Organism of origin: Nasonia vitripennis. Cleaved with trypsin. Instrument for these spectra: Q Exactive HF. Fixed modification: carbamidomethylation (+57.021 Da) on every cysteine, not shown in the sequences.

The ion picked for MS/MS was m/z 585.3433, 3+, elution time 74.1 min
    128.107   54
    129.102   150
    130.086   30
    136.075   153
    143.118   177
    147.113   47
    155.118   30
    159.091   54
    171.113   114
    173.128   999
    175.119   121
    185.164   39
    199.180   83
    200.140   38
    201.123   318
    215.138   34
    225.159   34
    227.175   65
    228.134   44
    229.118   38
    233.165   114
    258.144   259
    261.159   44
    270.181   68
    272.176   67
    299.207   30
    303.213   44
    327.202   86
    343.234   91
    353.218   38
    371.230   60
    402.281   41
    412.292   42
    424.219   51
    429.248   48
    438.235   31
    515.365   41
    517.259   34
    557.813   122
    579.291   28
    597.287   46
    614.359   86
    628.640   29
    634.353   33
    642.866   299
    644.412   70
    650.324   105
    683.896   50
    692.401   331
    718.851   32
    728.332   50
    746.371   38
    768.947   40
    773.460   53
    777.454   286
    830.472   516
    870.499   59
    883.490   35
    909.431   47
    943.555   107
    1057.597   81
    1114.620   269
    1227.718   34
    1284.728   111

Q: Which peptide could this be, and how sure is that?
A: {"TVGIVGLGNIGEEIVKR": "very strong"}

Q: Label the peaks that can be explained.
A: 173.128: a2, 830.472: y7, 692.401: y13++, 201.123: b2, 642.866: y12++, 777.454: y15++, 1114.620: y10, 258.144: b3, 143.118: internal GI-CO, 557.813: y10++, 175.119: y1, 171.113: internal GI, 1284.728: y12, 943.555: y8, 343.234: a4, 327.202: internal GIVG, 614.359: y11++, 1057.597: y9, 644.412: y5, 270.181: internal VGI, 371.230: b4, 303.213: y2, 228.134: internal NI, 402.281: y3, 515.365: y4, 768.947: y15-NH3++, 353.218: b4-H2O, 200.140: internal NI-CO, 634.353: y12-NH3++